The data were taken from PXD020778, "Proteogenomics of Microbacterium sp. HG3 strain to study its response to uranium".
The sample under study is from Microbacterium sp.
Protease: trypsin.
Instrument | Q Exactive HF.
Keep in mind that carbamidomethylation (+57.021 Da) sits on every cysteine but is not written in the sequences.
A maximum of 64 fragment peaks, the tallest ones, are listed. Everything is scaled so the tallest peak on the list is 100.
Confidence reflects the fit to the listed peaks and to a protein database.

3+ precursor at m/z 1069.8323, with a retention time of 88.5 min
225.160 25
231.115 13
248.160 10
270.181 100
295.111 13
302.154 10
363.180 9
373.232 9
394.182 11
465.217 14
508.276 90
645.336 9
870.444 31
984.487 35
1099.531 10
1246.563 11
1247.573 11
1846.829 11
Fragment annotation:
m/z 248.160: y2
m/z 508.276: y4
m/z 645.336: y5
m/z 870.444: y7
m/z 984.487: y8
m/z 1099.531: y9
m/z 1846.829: y16
m/z 270.181: b3
m/z 231.115: internal VM
m/z 295.111: internal MY
m/z 302.154: internal AVM
m/z 363.180: internal PQH
m/z 394.182: internal VMY
m/z 465.217: internal AVMY
ID: VAVMYLGDFVEHGDVDDVFDNPQHPYTK
Assignment confidence: 0.90
Error: +3.0 ppm; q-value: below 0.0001; Precursor neutral mass: 3206.475 Da